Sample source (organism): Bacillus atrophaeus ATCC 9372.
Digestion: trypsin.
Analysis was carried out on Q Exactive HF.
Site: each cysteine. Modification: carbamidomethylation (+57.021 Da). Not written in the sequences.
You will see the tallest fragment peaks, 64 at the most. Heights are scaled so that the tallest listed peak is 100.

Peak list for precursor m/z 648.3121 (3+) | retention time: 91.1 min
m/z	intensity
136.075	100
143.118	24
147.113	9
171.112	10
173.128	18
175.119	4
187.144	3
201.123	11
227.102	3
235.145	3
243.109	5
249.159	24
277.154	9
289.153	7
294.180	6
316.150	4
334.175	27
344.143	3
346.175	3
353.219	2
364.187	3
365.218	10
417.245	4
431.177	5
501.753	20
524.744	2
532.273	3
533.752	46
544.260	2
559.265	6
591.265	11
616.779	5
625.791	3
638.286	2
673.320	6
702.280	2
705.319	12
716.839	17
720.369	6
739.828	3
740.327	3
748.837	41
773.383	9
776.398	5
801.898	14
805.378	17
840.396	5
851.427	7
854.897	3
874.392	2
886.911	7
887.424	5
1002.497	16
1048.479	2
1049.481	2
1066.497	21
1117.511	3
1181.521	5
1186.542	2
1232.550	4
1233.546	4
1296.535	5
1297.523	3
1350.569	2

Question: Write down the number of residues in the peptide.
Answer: Residue count: 17.

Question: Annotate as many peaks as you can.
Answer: 136.075 is imm Y, 143.118 is a2, 147.113 is y1, 171.112 is b2, 173.128 is int(LS-CO), 201.123 is int(LS), 227.102 is int(PE), 277.154 is y2-NH3, 294.180 is y2, 316.150 is int(SID), 334.175 is b3, 344.143 is int(IDD), 346.175 is int(YLS-H2O), 364.187 is int(YLS), 365.218 is y3, 431.177 is int(SIDD), 501.753 is y9-CH4SO++, 524.744 is y9-H2O++, 533.752 is y9++, 559.265 is y10-CH4SO++, 591.265 is y10++, 673.320 is y12-CH4SO++, 705.319 is y12++, 716.839 is y13-CH4SO++, 739.828 is y13-H2O++, 740.327 is y13-NH3++, 748.837 is y13++, 773.383 is y14-CH4SO++, 776.398 is y7-CH4SO, 805.378 is y14++, 840.396 is y7, 886.911 is y15++, 1002.497 is y9-CH4SO, 1048.479 is y9-H2O, 1049.481 is y9-H2O iso1, 1066.497 is y9, 1181.521 is y10, 1232.550 is y11-CH4SO, 1233.546 is y11-CH4SO iso1

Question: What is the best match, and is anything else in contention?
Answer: {"GLYLSIDDPEGM[+15.9949]RDAFK": "high"}

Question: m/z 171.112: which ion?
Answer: m/z 171.112 = b2; the first 2 residues (GL), charge 1+.

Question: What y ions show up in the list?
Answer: y1, y2, y3, y7, y9, y10, y12, y13, y14 and y15.

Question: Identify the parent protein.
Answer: Malate dehydrogenase (BATR1942_12745, A0ABM5M063), residues 125 to 141.